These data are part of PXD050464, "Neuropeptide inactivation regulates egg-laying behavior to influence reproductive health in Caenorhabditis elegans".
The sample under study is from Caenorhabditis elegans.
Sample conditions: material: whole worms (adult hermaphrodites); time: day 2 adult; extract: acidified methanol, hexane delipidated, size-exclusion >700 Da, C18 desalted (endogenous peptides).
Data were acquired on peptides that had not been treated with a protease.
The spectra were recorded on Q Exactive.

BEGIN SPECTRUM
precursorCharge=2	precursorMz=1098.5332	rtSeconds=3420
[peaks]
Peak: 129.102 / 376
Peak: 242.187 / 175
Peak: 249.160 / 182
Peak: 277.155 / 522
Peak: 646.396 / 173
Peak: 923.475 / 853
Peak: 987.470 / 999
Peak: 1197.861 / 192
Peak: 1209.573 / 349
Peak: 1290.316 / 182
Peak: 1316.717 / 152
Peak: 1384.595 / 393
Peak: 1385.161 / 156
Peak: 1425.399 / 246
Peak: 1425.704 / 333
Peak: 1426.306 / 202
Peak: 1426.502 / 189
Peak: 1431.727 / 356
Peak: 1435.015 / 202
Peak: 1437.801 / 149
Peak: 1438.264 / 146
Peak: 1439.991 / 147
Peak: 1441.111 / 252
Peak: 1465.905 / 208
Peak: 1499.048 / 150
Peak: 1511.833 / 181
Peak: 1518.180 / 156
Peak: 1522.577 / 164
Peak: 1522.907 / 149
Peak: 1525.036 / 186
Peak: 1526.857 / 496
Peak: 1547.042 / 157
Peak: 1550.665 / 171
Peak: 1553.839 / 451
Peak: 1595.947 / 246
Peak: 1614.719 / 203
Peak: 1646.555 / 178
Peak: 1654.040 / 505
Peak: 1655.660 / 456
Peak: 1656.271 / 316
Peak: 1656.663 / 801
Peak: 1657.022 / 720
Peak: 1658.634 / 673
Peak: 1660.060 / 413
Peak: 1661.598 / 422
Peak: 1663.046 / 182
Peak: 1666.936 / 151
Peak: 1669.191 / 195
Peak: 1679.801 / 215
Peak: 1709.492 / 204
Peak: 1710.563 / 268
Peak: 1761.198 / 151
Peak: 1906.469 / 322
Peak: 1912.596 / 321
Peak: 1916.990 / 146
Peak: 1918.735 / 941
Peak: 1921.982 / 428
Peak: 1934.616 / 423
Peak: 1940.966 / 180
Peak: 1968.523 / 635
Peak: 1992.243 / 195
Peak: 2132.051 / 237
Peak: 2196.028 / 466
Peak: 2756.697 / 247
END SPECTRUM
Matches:
  LYLKQADFDDPRM[Oxidation]FTSSF-[Amidated] - low
Precursor neutral mass: 2195.052 Da
Peak annotations:
987.47	y8
1550.67	y13
277.16	b2
646.40	b5
1209.57	b10
923.48	y8-CH4SO
1614.72	y14-CH4SO
249.16	a2